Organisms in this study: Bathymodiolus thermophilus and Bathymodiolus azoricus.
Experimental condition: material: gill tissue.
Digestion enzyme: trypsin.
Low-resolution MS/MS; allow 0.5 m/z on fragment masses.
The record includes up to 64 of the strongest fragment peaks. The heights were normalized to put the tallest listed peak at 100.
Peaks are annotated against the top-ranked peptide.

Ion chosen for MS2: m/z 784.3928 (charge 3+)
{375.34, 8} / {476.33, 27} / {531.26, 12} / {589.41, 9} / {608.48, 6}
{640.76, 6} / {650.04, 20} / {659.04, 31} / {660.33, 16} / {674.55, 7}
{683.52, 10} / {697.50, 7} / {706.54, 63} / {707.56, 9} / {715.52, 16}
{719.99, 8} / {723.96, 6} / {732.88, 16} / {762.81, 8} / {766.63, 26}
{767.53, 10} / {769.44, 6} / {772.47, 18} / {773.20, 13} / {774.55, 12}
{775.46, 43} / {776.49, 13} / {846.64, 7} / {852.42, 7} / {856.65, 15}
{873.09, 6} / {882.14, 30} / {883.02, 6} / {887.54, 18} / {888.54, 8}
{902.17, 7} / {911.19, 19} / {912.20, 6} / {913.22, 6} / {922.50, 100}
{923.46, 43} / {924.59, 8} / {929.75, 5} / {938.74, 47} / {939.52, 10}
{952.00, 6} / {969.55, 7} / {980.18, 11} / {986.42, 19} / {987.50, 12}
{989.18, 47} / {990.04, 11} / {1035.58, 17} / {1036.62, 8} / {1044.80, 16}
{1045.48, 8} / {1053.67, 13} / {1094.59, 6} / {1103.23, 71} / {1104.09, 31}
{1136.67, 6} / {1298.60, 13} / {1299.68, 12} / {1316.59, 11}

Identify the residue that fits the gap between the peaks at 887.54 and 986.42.
The interval measures 98.88 and matches valine (V), residue mass 99.07.

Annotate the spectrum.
[(375.34, "y3 +EVK"), (476.33, "y4 +T"), (589.41, "y5 +L"), (660.33, "y6 +A"), (775.46, "y7 +D"), (922.50, "y8 +F"), (1035.58, "y9 +L"), (1136.67, "y10 +T"), (683.52, "y12 2+ +ND"), (732.88, "y13 2+ +V"), (911.19, "y16 2+ +NEI"), (531.26, "b6"), (887.54, "b9 +NEI"), (986.42, "b10 +V"), (608.48, "b12 2+ +ND"), (1316.59, "b13 +T"), (659.04, "b13 2+"), (715.52, "b14 2+ +L"), (846.64, "b16 2+ +FD"), (882.14, "b17 2+ +A"), (938.74, "b18 2+ +L"), (989.18, "b19 2+ +T"), (1103.23, "b21 2+ +EV"), (674.55, "y12-H2O 2+"), (723.96, "y13-H2O 2+"), (902.17, "y16-H2O 2+"), (969.55, "b10-NH3"), (1298.60, "b13-H2O"), (650.04, "b13-H2O 2+"), (706.54, "b14-H2O 2+"), (873.09, "b17-H2O 2+"), (980.18, "b19-H2O 2+"), (1053.67, "y19 2+ or b20 2+"), (776.49, "y7 isotope"), (888.54, "b9 isotope"), (923.46, "y8 isotope"), (987.50, "b10 isotope"), (1036.62, "y9 isotope"), (1299.68, "b13-H2O isotope")]

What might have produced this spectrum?
ASSDAVNEIVNDTLFDALTEVK
How sure: almost certain

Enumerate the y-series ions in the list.
y3, y4, y5, y6, y7, y8, y9, y10, y12, y13 and y16.

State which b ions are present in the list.
b6, b9, b10, b12, b13, b14, b16, b17, b18, b19 and b21.